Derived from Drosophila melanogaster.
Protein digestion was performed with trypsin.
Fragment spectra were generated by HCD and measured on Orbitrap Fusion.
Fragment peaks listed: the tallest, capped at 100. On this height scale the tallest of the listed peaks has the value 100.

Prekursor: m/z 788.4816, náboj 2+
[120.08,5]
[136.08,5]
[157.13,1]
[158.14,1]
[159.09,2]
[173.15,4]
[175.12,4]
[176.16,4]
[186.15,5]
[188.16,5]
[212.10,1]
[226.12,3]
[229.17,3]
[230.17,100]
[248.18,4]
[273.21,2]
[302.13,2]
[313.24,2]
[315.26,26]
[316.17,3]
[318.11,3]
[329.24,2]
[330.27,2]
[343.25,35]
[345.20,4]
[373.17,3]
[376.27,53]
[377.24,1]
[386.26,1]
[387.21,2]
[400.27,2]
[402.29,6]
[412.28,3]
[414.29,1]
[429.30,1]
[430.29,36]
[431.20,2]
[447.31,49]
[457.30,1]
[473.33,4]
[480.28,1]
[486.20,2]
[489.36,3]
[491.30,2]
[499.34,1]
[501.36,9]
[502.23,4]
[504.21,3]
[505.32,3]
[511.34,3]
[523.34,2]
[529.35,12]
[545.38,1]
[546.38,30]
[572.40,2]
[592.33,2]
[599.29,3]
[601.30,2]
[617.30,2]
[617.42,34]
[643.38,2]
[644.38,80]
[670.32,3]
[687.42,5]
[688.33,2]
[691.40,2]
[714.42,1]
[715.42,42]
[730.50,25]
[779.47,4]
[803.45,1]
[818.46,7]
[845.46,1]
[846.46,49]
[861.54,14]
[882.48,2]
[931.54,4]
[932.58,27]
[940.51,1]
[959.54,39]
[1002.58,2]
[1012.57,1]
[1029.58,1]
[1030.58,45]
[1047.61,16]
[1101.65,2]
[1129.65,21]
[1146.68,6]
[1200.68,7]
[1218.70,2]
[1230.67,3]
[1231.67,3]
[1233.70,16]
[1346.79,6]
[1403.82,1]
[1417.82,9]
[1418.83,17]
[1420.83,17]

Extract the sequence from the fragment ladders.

Charge 2+ and m/z 788.4816 put the neutral mass of the precursor at 1574.949 Da.

y ladder, starting at 19.018 for water plus a proton, read from the C-terminus:
y1 376.27: +357.25 = K(+229.16)
y2 447.31: +71.04 = A
y3 546.38: +99.07 = V
y4 617.42: +71.04 = A
y5 730.50: +113.08 = L/I
y6 861.54: +131.04 = M
y7 932.58: +71.04 = A
y8 1047.61: +115.03 = D
y9 1146.68: +99.07 = V
y10 1233.70: +87.02 = S
Going from the last y ion to the whole peptide (MH+): 342.26 = L/I with the terminal +229.16

b ladder, read from the N-terminal end, beginning with a proton (1.007):
b1 343.25: +342.24 = L/I with the terminal +229.16
b2 430.29: +87.04 = S
b3 529.35: +99.06 = V
b4 644.38: +115.03 = D
b5 715.42: +71.04 = A
b6 846.46: +131.04 = M
b7 959.54: +113.08 = L/I
b8 1030.58: +71.04 = A
b9 1129.65: +99.07 = V
b10 1200.68: +71.03 = A
From: last b ion; to: whole peptide (MH+ - H2O); difference: 357.27 = K(+229.16)

Result: (tmt)-LSVDAMLAVAK(tmt), 1574.947 Da (calculated). The mass differences alone cannot distinguish L from I.

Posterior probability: 99%
Fragment assignments: 230.17 cleaved tag, 302.13 internal SVD, 315.26 a1, 316.17 internal AML, 318.11 internal DAM, 343.25 b1, 373.17 internal SVDA, 376.27 y1, 387.21 internal AMLA, 402.29 a2, 412.28 b2-H2O, 429.30 y2-H2O, 430.29 b2, 431.20 internal DAML, 447.31 y2, 501.36 a3, 511.34 b3-H2O, 529.35 b3, 546.38 y3, 617.42 y4, 644.38 b4, 687.42 a5, 715.42 b5, 730.50 y5, 779.47 precursor-H2O++, 818.46 a6, 846.46 b6, 861.54 y6, 931.54 a7, 932.58 y7, 959.54 b7, 1002.58 a8, 1012.57 b8-H2O, 1030.58 b8, 1047.61 y8, 1101.65 a9, 1129.65 b9, 1146.68 y9, 1200.68 b10, 1233.70 y10